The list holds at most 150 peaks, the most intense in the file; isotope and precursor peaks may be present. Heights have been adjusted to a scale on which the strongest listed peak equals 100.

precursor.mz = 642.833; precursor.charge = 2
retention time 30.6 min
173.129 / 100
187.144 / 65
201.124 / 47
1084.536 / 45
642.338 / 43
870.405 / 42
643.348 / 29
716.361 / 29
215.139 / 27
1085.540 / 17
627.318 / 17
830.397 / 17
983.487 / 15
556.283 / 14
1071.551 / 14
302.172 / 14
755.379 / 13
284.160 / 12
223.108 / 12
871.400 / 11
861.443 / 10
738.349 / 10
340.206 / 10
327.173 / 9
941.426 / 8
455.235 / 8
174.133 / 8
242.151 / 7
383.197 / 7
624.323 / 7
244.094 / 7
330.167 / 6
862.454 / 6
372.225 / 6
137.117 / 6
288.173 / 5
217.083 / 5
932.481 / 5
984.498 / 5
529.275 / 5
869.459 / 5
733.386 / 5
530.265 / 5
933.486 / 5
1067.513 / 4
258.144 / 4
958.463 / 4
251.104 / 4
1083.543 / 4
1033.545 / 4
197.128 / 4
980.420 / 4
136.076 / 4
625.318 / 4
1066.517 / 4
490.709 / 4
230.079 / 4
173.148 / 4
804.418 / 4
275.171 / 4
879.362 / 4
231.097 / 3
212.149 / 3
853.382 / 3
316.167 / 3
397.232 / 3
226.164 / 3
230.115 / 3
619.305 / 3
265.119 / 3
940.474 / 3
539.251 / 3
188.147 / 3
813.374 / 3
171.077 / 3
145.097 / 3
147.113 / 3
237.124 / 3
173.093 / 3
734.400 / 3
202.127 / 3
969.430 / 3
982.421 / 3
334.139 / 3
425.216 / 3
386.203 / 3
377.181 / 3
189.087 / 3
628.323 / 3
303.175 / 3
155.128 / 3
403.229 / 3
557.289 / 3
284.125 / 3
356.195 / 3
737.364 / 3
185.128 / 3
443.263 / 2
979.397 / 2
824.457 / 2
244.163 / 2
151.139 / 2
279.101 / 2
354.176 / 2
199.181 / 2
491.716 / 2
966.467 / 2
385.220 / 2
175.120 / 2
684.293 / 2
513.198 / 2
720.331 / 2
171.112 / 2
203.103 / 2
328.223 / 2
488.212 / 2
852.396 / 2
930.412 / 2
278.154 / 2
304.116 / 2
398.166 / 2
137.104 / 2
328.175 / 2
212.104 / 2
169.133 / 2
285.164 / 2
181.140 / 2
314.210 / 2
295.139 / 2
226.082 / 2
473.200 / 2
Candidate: TVTLDQATDNAK[Label:13C(6)15N(2)]
How sure: 0.99
Other contenders: none in contention
Modifications: a heavy SILAC label on K12
Chemical formula: C46[13C]6H89N13[15N]2O22
Intensity explained: 56%
Backbone bonds with an ion: 10 of 11
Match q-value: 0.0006
Organism: Homo sapiens
Peak annotations: [(155.128, "y1"), (226.164, "y2"), (340.206, "y3"), (455.235, "y4"), (556.283, "y5"), (627.318, "y6"), (755.379, "y7"), (870.405, "y8"), (983.487, "y9"), (1084.536, "y10"), (201.124, "b2"), (302.172, "b3"), (137.117, "y1-H2O"), (539.251, "y5-NH3"), (737.364, "y7-H2O"), (738.349, "y7-NH3"), (852.396, "y8-H2O"), (853.382, "y8-NH3"), (966.467, "y9-NH3"), (1066.517, "y10-H2O"), (1067.513, "y10-NH3"), (284.160, "b3-H2O"), (173.129, "a2"), (145.097, "AT-CO internal"), (173.093, "AT internal"), (187.144, "TL-CO internal"), (189.087, "TD-CO internal"), (197.128, "TL-H2O internal"), (215.139, "TL internal"), (217.083, "TD internal"), (230.079, "DN internal"), (244.094, "DQ internal"), (314.210, "VTL internal"), (330.167, "TLD internal"), (174.133, "a2 isotope"), (188.147, "TL-CO internal isotope"), (202.127, "b2 isotope"), (285.164, "b3-H2O isotope"), (303.175, "b3 isotope"), (557.289, "y5 isotope"), (628.323, "y6 isotope"), (984.498, "y9 isotope"), (1085.540, "y10 isotope")]

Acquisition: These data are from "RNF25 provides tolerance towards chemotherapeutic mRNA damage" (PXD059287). The sample was taken from Homo sapiens. Sample details: strain: HAP1; material: cells; dose: 5 µM; time: 4 hours; extract: diGly (ubiquitin remnant) peptide enrichment. Enzyme used for proteolysis: trypsin. For these measurements the instrument was Q Exactive Plus and fragmentation was done by HCD.